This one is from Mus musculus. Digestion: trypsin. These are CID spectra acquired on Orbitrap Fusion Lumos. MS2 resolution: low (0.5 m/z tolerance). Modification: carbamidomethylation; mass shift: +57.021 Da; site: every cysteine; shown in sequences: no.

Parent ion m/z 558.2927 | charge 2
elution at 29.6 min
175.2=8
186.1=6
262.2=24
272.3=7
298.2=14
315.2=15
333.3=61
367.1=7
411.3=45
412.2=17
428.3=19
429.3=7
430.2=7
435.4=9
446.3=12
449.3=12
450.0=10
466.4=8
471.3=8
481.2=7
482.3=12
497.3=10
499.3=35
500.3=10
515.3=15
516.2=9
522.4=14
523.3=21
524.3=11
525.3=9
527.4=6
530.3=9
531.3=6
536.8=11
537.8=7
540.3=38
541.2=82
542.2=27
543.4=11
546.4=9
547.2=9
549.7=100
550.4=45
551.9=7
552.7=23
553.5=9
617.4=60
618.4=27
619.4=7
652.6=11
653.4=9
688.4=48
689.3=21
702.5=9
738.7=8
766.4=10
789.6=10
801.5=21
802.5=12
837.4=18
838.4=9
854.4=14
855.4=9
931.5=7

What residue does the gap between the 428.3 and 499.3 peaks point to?
They sit 71.0 apart, and that matches alanine (A) (residue mass 71.0).

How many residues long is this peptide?
The peptide has 11 residues.

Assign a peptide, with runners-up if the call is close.
ANELAGNLASR
Assignment confidence: confident, 99%
Other possibilities: none in contention

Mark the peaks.
175.2 -> y1; 262.2 -> y2; 333.3 -> y3; 446.3 -> y4; 617.4 -> y6; 688.4 -> y7; 801.5 -> y8; 186.1 -> b2; 315.2 -> b3; 428.3 -> b4; 499.3 -> b5; 854.4 -> b9; 298.2 -> b3-NH3; 411.3 -> b4-NH3; 481.2 -> b5-H2O; 482.3 -> b5-NH3; 653.4 -> b7-NH3; 766.4 -> b8-NH3; 837.4 -> b9-NH3; 471.3 -> a5; 549.7 -> prec-H2O^2; 412.2 -> b4-NH3 13C; 500.3 -> b5 13C; 618.4 -> y6 13C; 689.3 -> y7 13C; 802.5 -> y8 13C; 838.4 -> b9-NH3 13C; 855.4 -> b9 13C

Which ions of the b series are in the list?
b2, b3, b4, b5 and b9.

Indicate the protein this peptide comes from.
Protein unc-79 homolog (Unc79, Q0KK59), residues 726 to 736.

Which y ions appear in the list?
y1, y2, y3, y4, y6, y7 and y8.

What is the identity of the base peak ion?
Ion: prec-H2O^2. m/z: 549.7. Corresponds to the whole peptide after loss of water.